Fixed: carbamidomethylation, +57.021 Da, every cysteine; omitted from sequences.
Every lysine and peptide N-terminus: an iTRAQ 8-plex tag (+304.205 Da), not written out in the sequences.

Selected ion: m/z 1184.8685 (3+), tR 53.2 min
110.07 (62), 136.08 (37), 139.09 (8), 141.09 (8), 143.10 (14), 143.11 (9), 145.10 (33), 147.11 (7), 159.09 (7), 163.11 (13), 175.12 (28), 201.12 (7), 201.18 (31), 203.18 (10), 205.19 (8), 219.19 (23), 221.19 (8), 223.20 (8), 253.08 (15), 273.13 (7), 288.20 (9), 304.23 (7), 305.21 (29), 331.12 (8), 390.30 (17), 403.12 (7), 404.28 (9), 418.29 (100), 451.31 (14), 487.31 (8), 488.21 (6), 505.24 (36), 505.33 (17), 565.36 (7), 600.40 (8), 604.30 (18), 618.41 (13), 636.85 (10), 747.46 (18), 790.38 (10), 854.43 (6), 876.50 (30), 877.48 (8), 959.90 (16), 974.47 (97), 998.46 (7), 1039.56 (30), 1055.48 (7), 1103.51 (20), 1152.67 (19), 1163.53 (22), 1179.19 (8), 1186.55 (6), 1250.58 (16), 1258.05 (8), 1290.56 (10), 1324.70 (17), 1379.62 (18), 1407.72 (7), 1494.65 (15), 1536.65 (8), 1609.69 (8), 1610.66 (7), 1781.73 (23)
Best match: ISLEEYIGDM[Oxidation]YHGDDDEFEPSWVSNER, 0.99
Modified residues: oxidation on M10
Molecular formula: C148[13C]7H222N37[15N]O56S
Share of listed intensity explained: 65%
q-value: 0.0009
Observed mass: 3551.584 Da
Order not shown by the fragments: I7-D9, M10-Y11, G13-D15, P20-S21, S24-E26
Assigned peaks:
175.12	y1 +R
505.24	y4 +SNE
604.30	y5 +V
790.38	y6 +W
974.47	y8 +PS
1103.51	y9 +E
1250.58	y10 +F
1379.62	y11 +E
1494.65	y12 +D
1781.73	y15 +GDD
959.90	y16(2+) +H
418.29	b1 +I
505.33	b2 +S
618.41	b3 +L
747.46	b4 +E
876.50	b5 +E
1039.56	b6 +Y
1324.70	b9 +IGD
488.21	y4-NH3
487.31	b2-H2O
600.40	b3-H2O
1407.72	b10-CH4SO
390.30	a1
1163.53	precursor-CH4SO(3+)
1179.19	precursor-NH3(3+)
201.12	internal-SL
331.12	internal-SNE
110.07	imm H
136.08	imm Y
159.09	imm W

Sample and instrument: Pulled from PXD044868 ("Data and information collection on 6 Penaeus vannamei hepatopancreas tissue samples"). The biological material was derived from Penaeus vannamei. Recorded for this sample: material: hepatopancreas; treatment: white spot syndrome virus infection; time: 12 h post infection. The enzyme used for digestion was trypsin. MS instrument: Q Exactive HF.